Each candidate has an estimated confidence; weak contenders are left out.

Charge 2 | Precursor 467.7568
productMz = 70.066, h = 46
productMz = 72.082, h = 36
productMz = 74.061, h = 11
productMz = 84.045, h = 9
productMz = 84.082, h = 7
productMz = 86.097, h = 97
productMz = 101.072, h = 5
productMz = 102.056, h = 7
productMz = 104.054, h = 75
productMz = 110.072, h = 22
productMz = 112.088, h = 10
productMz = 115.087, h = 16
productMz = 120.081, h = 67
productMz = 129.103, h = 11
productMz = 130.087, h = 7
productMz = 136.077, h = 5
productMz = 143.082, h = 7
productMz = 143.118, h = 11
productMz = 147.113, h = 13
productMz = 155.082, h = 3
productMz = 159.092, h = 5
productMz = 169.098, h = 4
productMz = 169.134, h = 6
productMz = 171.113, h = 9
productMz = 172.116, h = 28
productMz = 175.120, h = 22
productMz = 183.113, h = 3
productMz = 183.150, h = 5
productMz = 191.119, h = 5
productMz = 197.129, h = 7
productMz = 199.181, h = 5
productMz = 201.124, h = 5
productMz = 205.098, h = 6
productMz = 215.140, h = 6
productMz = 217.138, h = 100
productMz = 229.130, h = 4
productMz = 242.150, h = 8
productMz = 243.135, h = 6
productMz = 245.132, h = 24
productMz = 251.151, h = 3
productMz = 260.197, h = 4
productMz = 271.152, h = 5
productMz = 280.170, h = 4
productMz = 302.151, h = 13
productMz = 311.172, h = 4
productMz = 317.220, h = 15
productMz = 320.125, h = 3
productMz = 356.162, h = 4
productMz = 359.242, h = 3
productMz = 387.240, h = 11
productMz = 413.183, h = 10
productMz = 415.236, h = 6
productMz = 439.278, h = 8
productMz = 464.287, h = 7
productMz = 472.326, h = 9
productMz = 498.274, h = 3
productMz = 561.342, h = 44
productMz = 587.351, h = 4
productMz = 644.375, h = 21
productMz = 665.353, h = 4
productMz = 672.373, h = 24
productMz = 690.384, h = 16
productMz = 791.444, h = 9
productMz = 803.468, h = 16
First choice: MLEPFGIK, probability 99%
Molecular formula: C44H71N9O11S
Precursor error: -0.4 ppm
Explained intensity: 67%
Bond coverage: 7 of 7
Stretches of unproven order: none
Ion assignments:
- immonium P, 70.066
- immonium E-H2O, 84.045
- immonium K-NH3, 84.082
- immonium L/I, 86.097
- immonium E, 102.056
- immonium M, 104.054
- immonium F, 120.081
- y1-H2O, 129.103
- y1-NH3, 130.087
- internal GI-CO, 143.118
- y1, 147.113
- internal GI, 171.113
- internal FG, 205.098
- internal LE-CO, 215.140
- a2, 217.138
- internal LE, 243.135
- b2, 245.132
- y2, 260.197
- internal PFG, 302.151
- y3, 317.220
- b3-H2O, 356.162
- internal PFGI, 415.236
- y4, 464.287
- y5, 561.342
- y6-H2O, 672.373
- y6, 690.384
- y7, 803.468

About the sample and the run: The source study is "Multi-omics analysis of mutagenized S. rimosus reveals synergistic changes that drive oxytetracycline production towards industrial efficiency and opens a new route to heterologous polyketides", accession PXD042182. Sample species: Streptomyces rimosus subsp. rimosus. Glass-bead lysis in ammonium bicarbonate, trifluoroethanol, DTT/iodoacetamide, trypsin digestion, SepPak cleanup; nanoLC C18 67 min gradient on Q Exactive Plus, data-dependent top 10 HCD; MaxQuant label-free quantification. The sample: material: cells. The proteins had been digested by trypsin. Charge deconvolution was applied to those fragments whose charge was readable.